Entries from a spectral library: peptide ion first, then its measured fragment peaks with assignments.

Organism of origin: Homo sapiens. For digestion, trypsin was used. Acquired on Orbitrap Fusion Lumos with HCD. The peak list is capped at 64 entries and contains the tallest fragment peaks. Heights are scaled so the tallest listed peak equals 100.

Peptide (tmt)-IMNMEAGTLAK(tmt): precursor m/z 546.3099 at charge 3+
110.071 <4> 120.081 <14> 157.134 <2> 158.117 <13> 159.076 <2>(internal GT) 175.119 <5> 178.335 <4> 187.144 <5>(internal TL-CO) 212.103 <5>(internal AGT-H2O) 215.139 <2>(internal TL)
226.155 <5> 230.113 <2>(internal AGT) 230.170 <21>(tag ion) 254.149 <3> 261.090 <3>(internal ME) 281.664 <2> 288.204 <2> 297.193 <4> 315.260 <2>(a1) 333.182 <3>
343.255 <10>(b1) 350.732 <4>(y5-H2O²⁺) 351.681 <4> 360.194 <2> 376.276 <43>(y1) 386.259 <4> 424.714 <7> 425.264 <4> 446.309 <3> 447.314 <100>(y2)
460.234 <3> 461.230 <2> 474.296 <11>(b2) 539.271 <2> 560.398 <26>(y3) 562.326 <3> 563.799 <2> 572.807 <4> 583.977 <2> 585.392 <2>
588.338 <61>(b3) 614.354 <8> 661.445 <6>(y4) 691.379 <12>(a4) 700.458 <9>(y5-H2O) 718.468 <12>(y5) 719.380 <41>(b4) 761.894 <3> 771.494 <10>(y6-H2O) 789.503 <6>(y6)
820.423 <9>(a5) 829.463 <2> 831.398 <2>(b5-NH3) 847.441 <2> 848.422 <44>(b5) 875.460 <3> 900.534 <2>(y7-H2O) 919.458 <14>(b6) 921.458 <3> 976.479 <15>(b7)
1033.507 <4> 1049.526 <2>(a8) 1059.519 <18>(b8-H2O) 1077.525 <6>(b8)
Estimated confidence: 99%

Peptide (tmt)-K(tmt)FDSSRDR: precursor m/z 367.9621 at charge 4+
110.071 <30> 112.087 <4>(imm R-NH3) 115.087 <4> 120.081 <30>(imm F) 157.126 <8> 158.093 <5>(y1-NH3) 175.119 <40>(y1) 178.321 <6> 222.181 <11> 229.168 <5>
230.170 <100>(tag ion) 255.108 <5> 270.164 <10> 273.120 <5>(y2-NH3) 276.677 <6> 280.220 <13> 290.146 <14>(y2) 294.218 <15>(b1²⁺) 295.654 <5> 301.655 <7>(y5-H2O²⁺)
302.149 <5>(y5-NH3²⁺) 310.660 <63>(y5²⁺) 313.244 <8> 330.270 <10> 336.214 <11> 350.211 <10> 353.755 <11> 376.275 <37> 389.273 <7> 399.903 <5>
413.892 <6> 415.287 <6> 425.266 <37>(b3²⁺) 429.220 <9>(y3-NH3) 430.299 <5> 432.235 <4> 432.309 <8> 432.902 <5> 433.299 <29> 437.906 <5>
438.243 <14> 438.576 <14> 441.706 <6>(y7²⁺) 443.354 <11> 446.199 <6>(internal DSSR) 464.210 <9> 471.349 <26> 475.344 <6> 504.334 <23> 516.252 <15>(y4-NH3)
520.809 <5> 560.276 <4> 570.801 <4> 578.291 <5> 578.799 <4> 579.302 <4> 579.805 <4> 603.285 <14>(y5-NH3) 615.366 <7> 692.394 <5>
693.397 <7> 694.405 <10> 718.310 <6>(y6-NH3) 865.377 <9>(y7-NH3)
Estimated confidence: 95%

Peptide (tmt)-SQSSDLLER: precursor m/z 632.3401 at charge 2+
116.071 <4> 157.108 <3>(y1-H2O) 158.092 <6>(y1-NH3) 159.091 <3> 173.150 <4> 175.119 <56>(y1) 175.156 <3> 178.327 <10> 186.153 <3> 188.159 <3>
230.170 <34>(tag ion) 269.124 <8> 272.161 <5> 287.135 <8>(y2-NH3) 289.206 <3>(a1) 301.208 <6> 304.163 <4>(y2) 317.203 <12>(b1) 333.214 <3> 361.211 <6>
400.220 <5>(y3-NH3) 414.291 <4> 417.252 <5> 445.260 <8>(b2) 513.360 <3> 530.330 <56>(y4) 532.293 <5>(b3) 593.105 <3> 593.351 <3> 595.361 <3>
617.341 <5> 619.324 <4>(b4) 623.336 <13>(prec-H2O²⁺) 623.829 <5>(prec-NH3²⁺) 627.875 <3> 628.123 <3> 662.363 <5> 716.337 <3>(b5-H2O) 732.384 <4>(y6) 734.350 <100>(b5)
743.447 <3> 785.134 <3> 785.458 <2> 790.126 <3> 790.459 <6> 790.802 <8> 791.128 <4> 814.479 <3> 819.426 <12>(y7) 847.434 <44>(b6)
930.453 <3>(y8-NH3) 932.521 <3>(a7) 947.477 <7>(y8) 960.517 <20>(b7) 1034.507 <15> 1061.542 <3> 1088.540 <3> 1089.549 <17> 1090.534 <6> 1091.531 <6>
1105.547 <6> 1106.544 <28> 1107.543 <36> 1108.552 <49>
Estimated confidence: 99%

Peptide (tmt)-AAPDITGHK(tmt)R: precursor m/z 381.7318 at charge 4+
110.071 <12>(imm H) 120.081 <2> 136.076 <4> 167.093 <3>(internal GH-CO) 175.119 <15>(y1) 175.156 <2> 178.324 <3> 195.088 <4>(internal GH) 201.123 <3> 213.087 <6>(internal PD)
223.817 <2>(y3³⁺) 230.170 <39>(tag ion) 234.169 <2> 266.692 <3>(y2²⁺) 273.212 <17>(a1) 276.676 <2> 280.166 <4> 296.136 <3>(internal TGH) 301.207 <54>(b1) 305.205 <3>
306.692 <2> 313.244 <2> 326.708 <5>(y3-NH3²⁺) 327.204 <3> 330.270 <2> 335.222 <4>(y3²⁺) 344.250 <22>(a2) 355.220 <3>(y4-NH3²⁺) 363.733 <28>(y4²⁺) 371.242 <5>
372.245 <100>(b2) 376.275 <5> 384.241 <3> 386.260 <3> 392.244 <6> 396.738 <2> 400.276 <5> 405.251 <3>(y5-H2O²⁺) 405.744 <7>(y5-NH3²⁺) 414.256 <57>(y5²⁺)
419.249 <2> 461.794 <3>(y6-H2O²⁺) 462.288 <3>(y6-NH3²⁺) 470.798 <24>(y6²⁺) 472.344 <5> 495.286 <2> 512.339 <6> 515.351 <7>(y2-NH3) 519.306 <3>(y7-H2O²⁺) 528.311 <14>(y7²⁺)
569.340 <2> 570.339 <3> 572.337 <2> 583.322 <3> 584.323 <61>(b4) 653.373 <3> 655.363 <2> 670.383 <7> 671.383 <7> 697.408 <2>(b5)
783.463 <3> 784.460 <3> 898.490 <3> 899.490 <4>
Estimated confidence: 99%

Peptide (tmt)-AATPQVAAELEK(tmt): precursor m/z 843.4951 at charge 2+
110.071 <6> 110.421 <3> 173.150 <6> 175.119 <6> 175.155 <8> 178.331 <66> 186.152 <5> 188.159 <7> 226.118 <10>(internal PQ) 230.170 <100>(tag ion)
239.682 <5> 248.180 <6> 273.212 <17>(a1) 301.207 <26>(b1) 325.187 <7>(internal PQV) 330.234 <9> 344.248 <15>(a2) 358.228 <47> 359.227 <7> 372.244 <50>(b2)
376.276 <43>(y1) 398.470 <6> 429.267 <11> 443.319 <7> 445.297 <19>(a3) 471.313 <22> 473.292 <67>(b3) 479.053 <6> 505.321 <17>(y2) 596.301 <6>(internal PQVAAE)
608.818 <12> 618.404 <20>(y3) 619.398 <11> 698.401 <15>(b5) 699.413 <8> 734.438 <48> 747.449 <10>(y4) 797.474 <15>(b6) 818.474 <15>(y5) 821.990 <11>
834.998 <12>(prec-NH3²⁺) 835.471 <6> 868.507 <9>(b7) 869.521 <7> 889.516 <20>(y6) 907.460 <6> 939.555 <7>(b8) 953.499 <7> 988.593 <10>(y7) 989.579 <8>
1068.592 <10>(b9) 1119.589 <7> 1213.700 <23>(y9) 1214.697 <43> 1215.646 <9> 1216.625 <15> 1457.794 <8> 1529.825 <10> 1530.856 <14> 1531.869 <17>
1532.847 <10>
Estimated confidence: 99%

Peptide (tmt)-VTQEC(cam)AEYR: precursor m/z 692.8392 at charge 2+
110.071 <5> 112.087 <4>(imm R-NH3) 136.075 <16>(imm Y) 158.092 <11>(y1-NH3) 173.150 <5> 175.119 <45>(y1) 175.155 <4> 178.329 <26> 186.153 <6> 188.159 <9>
206.093 <7> 230.170 <94>(tag ion) 232.141 <13> 247.108 <5> 299.191 <5> 301.244 <28>(a1) 321.156 <19>(y2-NH3) 329.238 <32>(b1) 338.182 <67>(y2) 361.116 <7>(internal EC(cam)A)
378.708 <8> 386.259 <4> 412.277 <5>(b2-H2O) 414.230 <5> 430.286 <13>(b2) 558.344 <14>(b3) 565.370 <5> 587.827 <19> 594.816 <6> 603.319 <5>
603.811 <30> 638.830 <15> 639.331 <100> 647.338 <7> 659.391 <9>(a4) 670.827 <10> 683.842 <9> 684.374 <4> 687.387 <28>(b4) 698.294 <14>(y5)
756.412 <8> 819.426 <15>(a5) 827.333 <6>(y6) 847.419 <26>(b5) 882.430 <4> 887.467 <5> 890.453 <14>(a6) 918.454 <28>(b6) 955.391 <13>(y7) 979.471 <5>
1019.507 <15>(a7) 1029.493 <9>(b7-H2O) 1047.494 <53>(b7) 1056.440 <60>(y8) 1121.529 <6> 1122.535 <9> 1155.505 <16> 1209.530 <5> 1210.535 <11> 1212.548 <6>
1226.545 <11> 1227.543 <34> 1228.551 <49> 1229.553 <52>
Estimated confidence: 99%